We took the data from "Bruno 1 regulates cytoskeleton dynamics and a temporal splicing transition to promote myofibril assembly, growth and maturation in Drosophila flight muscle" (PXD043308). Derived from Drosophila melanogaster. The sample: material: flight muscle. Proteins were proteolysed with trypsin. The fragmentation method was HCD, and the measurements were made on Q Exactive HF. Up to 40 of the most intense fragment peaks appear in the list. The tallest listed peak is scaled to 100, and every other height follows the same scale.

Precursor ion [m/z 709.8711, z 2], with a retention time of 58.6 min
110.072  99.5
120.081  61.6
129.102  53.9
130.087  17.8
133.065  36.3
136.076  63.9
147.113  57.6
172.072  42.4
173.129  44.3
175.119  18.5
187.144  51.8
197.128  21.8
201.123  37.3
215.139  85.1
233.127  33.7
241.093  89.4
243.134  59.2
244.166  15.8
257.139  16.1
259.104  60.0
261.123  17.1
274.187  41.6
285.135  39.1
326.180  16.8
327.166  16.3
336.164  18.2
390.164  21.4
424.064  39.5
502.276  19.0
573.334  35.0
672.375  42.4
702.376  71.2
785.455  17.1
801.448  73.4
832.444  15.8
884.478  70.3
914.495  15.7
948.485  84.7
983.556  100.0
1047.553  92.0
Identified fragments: 274.19 (y(2)), 573.33 (y(5)), 702.38 (y(6)), 801.45 (y(7)), 948.49 (y(8)), 1047.55 (y(9)), 172.07 (b(2)), 259.10 (b(3)), 884.48 (y(8)-CH4SO), 983.56 (y(9)-CH4SO), 241.09 (b(3)-H2O)
Top candidate: GNSIVM(ox)VEALDRV (confidence 99%)
Modified residues: oxidation on M6
Elemental formula: C59H103N17O21S
Matched intensity: 42%
Bonds covered: 8 of 12
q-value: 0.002
From protein: Probable small nuclear ribonucleoprotein G (SNRPG, Q9VXE0)
Taxon: Drosophila melanogaster